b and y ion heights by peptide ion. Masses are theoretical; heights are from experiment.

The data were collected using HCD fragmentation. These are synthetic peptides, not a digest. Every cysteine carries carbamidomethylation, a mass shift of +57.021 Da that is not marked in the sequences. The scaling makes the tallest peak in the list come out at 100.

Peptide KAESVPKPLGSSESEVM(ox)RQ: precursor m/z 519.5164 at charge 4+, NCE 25
mz[147.0764] = 34 y1
mz[225.6101] = 5 y3^2
mz[275.1443] = 27 y4^2
mz[303.1775] = 16 y2
mz[329.1819] = 3 b3
mz[339.6656] = 5 y5^2
mz[383.1816] = 27 y6^2
mz[416.2140] = 6 b4
mz[437.5699] = 5 b13^3
mz[450.2129] = 92 y3
mz[466.5805] = 13 b14^3
mz[475.7871] = 3 b9^2
mz[509.5948] = 5 b15^3
mz[547.8138] = 18 b11^2
mz[549.2814] = 85 y4
mz[591.3299] = 31 b12^2
mz[643.6630] = 15 b18^3
mz[649.6544] = 3 y18^3
mz[655.8512] = 100 b13^2
mz[678.3239] = 27 y5
mz[699.3672] = 42 b14^2
mz[740.4301] = 5 b7
mz[763.8885] = 82 b15^2
mz[765.3560] = 32 y6
mz[813.4227] = 11 b16^2

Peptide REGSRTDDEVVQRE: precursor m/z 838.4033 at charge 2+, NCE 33
mz[286.1510] = 17 b2
mz[630.3569] = 17 y5
mz[695.8315] = 17 y12^2
mz[759.3995] = 67 y6
mz[764.8768] = 100 b13^2
mz[802.3802] = 58 b7
mz[874.4265] = 83 y7
mz[917.4072] = 33 b8

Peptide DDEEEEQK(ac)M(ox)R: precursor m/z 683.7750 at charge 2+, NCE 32
mz[175.1190] = 47 y1
mz[231.0612] = 100 b2
mz[322.1544] = 57 y2
mz[360.1038] = 62 b3
mz[489.1464] = 26 b4
mz[492.2599] = 61 y3
mz[620.3185] = 64 y4
mz[749.3610] = 94 y5
mz[878.4036] = 92 y6
mz[1007.4462] = 57 y7
mz[1136.4888] = 10 y8